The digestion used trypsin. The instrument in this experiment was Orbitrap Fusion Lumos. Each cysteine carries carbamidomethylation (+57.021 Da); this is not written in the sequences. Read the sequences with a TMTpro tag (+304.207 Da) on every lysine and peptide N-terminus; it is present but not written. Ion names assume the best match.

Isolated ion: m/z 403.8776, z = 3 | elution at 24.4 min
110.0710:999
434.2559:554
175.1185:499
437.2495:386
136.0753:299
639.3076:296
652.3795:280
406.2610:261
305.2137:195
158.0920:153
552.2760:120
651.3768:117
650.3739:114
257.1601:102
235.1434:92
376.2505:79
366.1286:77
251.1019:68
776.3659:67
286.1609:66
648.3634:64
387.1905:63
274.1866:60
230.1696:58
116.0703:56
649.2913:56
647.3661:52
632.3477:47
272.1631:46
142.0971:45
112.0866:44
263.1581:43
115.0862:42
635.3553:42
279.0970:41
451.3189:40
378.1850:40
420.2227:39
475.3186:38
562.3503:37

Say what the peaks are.
175.1185 y1+ | 274.1866 y2+ | 437.2495 y3+ | 552.2760 y4+ | 639.3076 y5+ | 776.3659 y6+ | 434.2559 b1+ | 286.1609 b2++ | 387.1905 b4++ | 158.0920 y1-NH3+ | 257.1601 y2-NH3+ | 420.2227 y3-NH3+ | 378.1850 b4-H2O++ | 406.2610 a1+ | 251.1019 int(DY-CO) | 279.0970 int(DY) | 366.1286 int(SDY) | 110.0710 Imm-H | 112.0866 Imm-R-NH3 | 136.0753 Imm-Y | 305.2137 tag ion

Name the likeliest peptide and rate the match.
EHSDYVR
P(correct): 0.99